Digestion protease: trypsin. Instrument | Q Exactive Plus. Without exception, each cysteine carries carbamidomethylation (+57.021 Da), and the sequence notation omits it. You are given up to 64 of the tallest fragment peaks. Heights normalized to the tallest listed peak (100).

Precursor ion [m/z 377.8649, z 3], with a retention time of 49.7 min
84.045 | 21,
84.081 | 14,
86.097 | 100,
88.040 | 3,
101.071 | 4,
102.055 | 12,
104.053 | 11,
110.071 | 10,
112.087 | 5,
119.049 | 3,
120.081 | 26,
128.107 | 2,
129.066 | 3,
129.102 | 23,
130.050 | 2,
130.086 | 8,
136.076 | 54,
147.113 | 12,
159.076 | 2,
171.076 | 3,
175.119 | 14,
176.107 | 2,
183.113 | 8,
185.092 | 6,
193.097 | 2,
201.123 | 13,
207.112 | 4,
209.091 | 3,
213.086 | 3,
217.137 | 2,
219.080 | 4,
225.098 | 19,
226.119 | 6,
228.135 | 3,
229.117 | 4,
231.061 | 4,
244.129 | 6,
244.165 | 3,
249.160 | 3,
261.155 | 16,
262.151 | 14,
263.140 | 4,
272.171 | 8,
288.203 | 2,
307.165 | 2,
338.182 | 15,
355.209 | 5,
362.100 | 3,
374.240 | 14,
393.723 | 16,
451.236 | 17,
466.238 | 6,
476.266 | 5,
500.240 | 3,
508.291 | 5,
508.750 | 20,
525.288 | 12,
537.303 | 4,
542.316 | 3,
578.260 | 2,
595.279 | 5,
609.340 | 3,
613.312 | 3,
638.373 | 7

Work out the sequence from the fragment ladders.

Taking the precursor at m/z 377.8649 with its charge of 3+, we get a neutral mass of 1130.573 Da.

y-ion series, C-terminus onward, starting at 19.018 (water plus a proton):
y1 147.113: +128.095 = K
y2 261.155: +114.042 = N
y3 374.240: +113.085 = L/I
y4 537.303: +163.063 = Y
Gap between the last y ion and the whole peptide (MH+): 594.28 = an open gap

For the b series, read from the N-terminus and start from a proton (1.007):
b2 225.098: +224.091 = a gap consistent with H + S
b3 338.182: +113.084 = L/I
b4 466.238: +128.056 = Q
b5 595.279: +129.041 = E

That gives <gap 224.091>LQEYLNK; these steps do not settle the rest. I and L are not distinguished.

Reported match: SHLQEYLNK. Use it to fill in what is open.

SH weighs 224.091, for the gap of 224.091.
Total: 1130.572 Da calculated, 1130.573 Da from the precursor.

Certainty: firm, 99%
Assignments: imm(E-H2O) = 84.045 | imm(K-NH3) = 84.081 | imm(L/I) = 86.097 | imm(Q) = 101.071 | imm(E) = 102.055 | imm(H) = 110.071 | y1-H2O = 129.102 | y1-NH3 = 130.086 | imm(Y) = 136.076 | y1 = 147.113 | b2 = 225.098 | LN internal = 228.135 | y2-NH3 = 244.129 | y2 = 261.155 | b3 = 338.182 | y3 = 374.240 | b4 = 466.238 | y4 = 537.303 | b5-NH3 = 578.260 | b5 = 595.279